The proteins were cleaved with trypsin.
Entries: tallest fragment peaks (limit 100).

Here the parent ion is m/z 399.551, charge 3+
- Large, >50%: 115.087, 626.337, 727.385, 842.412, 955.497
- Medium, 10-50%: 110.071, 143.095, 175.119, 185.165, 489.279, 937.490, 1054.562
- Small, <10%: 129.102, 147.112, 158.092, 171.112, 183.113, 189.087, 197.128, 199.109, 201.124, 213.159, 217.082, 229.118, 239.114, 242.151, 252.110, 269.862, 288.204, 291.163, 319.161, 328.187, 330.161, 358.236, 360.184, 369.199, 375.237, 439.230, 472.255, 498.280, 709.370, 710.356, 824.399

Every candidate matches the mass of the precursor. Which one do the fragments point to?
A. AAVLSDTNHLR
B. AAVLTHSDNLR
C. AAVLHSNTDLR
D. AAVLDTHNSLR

Option D: AAVLDTHNSLR. In terms of matched b and y ions, the counts are 6 for A, 6 for B, 6 for C and 10 for D.

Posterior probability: 99%
Fragment matches: 110.071 H immonium, 115.087 a2, 158.092 y1-NH3, 171.112 AV internal, 175.119 y1, 183.113 SL-H2O internal, 185.165 VL-CO internal, 189.087 DT-CO internal, 201.124 SL internal, 213.159 VL internal, 217.082 DT internal, 229.118 LD internal, 239.114 TH internal, 242.151 b3, 252.110 HN internal, 288.204 y2, 328.187 VLD internal, 375.237 y3, 472.255 y4-NH3, 489.279 y4, 626.337 y5, 709.370 y6-H2O, 710.356 y6-NH3, 727.385 y6, 824.399 y7-H2O, 842.412 y7, 937.490 y8-H2O, 955.497 y8, 1054.562 y9